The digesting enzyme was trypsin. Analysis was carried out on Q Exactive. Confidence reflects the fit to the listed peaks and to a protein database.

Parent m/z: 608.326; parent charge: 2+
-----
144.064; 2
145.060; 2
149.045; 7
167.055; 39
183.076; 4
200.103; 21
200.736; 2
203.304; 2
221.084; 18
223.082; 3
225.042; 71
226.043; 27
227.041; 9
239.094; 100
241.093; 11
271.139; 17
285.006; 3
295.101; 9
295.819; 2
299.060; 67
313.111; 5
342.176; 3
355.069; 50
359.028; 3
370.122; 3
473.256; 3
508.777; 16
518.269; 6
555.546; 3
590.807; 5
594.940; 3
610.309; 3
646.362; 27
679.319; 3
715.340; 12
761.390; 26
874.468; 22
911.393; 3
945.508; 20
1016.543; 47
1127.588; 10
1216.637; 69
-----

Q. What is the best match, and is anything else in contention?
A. AQAALDKANASR (prob. 99%)

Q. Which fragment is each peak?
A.
518.269,y5
646.362,y6
761.390,y7
874.468,y8
945.508,y9
473.256,y9^2+
1016.543,y10
508.777,y10^2+
200.103,b2
271.139,b3
342.176,b4
1127.588,y11-NH3
183.076,b2-NH3

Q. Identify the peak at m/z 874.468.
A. Peak at m/z 874.468, assigned y8: the last 8 residues (LDKANASR), charge 1+.

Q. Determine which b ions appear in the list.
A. b2, b3 and b4.